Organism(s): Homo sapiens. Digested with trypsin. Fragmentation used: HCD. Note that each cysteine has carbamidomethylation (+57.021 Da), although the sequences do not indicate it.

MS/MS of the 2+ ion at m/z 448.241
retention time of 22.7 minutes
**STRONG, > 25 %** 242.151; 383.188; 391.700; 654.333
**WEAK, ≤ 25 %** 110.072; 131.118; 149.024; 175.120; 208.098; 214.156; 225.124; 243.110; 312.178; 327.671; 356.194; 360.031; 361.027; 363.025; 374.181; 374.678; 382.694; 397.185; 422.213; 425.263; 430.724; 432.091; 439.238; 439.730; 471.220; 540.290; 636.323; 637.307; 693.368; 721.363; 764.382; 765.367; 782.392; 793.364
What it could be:
* IQNDLHR, probability 99%
Modifications: none | Molecular formula: C37H62N14O12 | Explained intensity: 85% | Cleavages seen: 6 of 6 | Source protein: Volume-regulated anion channel subunit LRRC8B (LRRC8B, Q6P9F7)
Peak annotations: {"y1": 175.120, "y2": 312.178, "y3": 425.263, "y4": 540.290, "y5": 654.333, "y5^2+": 327.671, "y6": 782.392, "y6^2+": 391.700, "b2": 242.151, "b3": 356.194, "b4": 471.220, "b6": 721.363, "y5-H2O": 636.323, "y5-NH3": 637.307, "y6-H2O": 764.382, "y6-NH3": 765.367, "y6-H2O^2+": 382.694, "y6-NH3^2+": 383.188, "b2-NH3": 225.124, "a2": 214.156, "a6": 693.368, "prec-H2O^2+": 439.238, "prec-NH3^2+": 439.730, "internal-QN": 243.110, "imm H": 110.072}